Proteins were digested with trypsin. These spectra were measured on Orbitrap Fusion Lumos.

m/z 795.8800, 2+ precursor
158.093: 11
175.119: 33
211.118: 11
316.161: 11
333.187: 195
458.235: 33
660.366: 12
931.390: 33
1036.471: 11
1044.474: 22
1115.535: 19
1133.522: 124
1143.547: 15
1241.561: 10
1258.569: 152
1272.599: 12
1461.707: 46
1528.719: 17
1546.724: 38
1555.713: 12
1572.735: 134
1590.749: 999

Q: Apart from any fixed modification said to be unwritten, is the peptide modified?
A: Yes, record carbamidomethylation on C7.

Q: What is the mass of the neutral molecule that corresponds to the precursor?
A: 1589.745 Da, i.e. (m/z − 1.00728) × 2.

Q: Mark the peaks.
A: 158.093 = y1-NH3, 175.119 = y1, 316.161 = y3-NH3, 333.187 = y3, 458.235 = b4, 660.366 = y6, 931.390 = b8, 1036.471 = y9, 1044.474 = b9, 1133.522 = y10, 1143.547 = b10, 1258.569 = b11, 1272.599 = y11-NH3, 1461.707 = y13, 1590.749 = prec

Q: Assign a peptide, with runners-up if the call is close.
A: ETARPSC[+57.0215]EIVDGTR
Confidence: 99%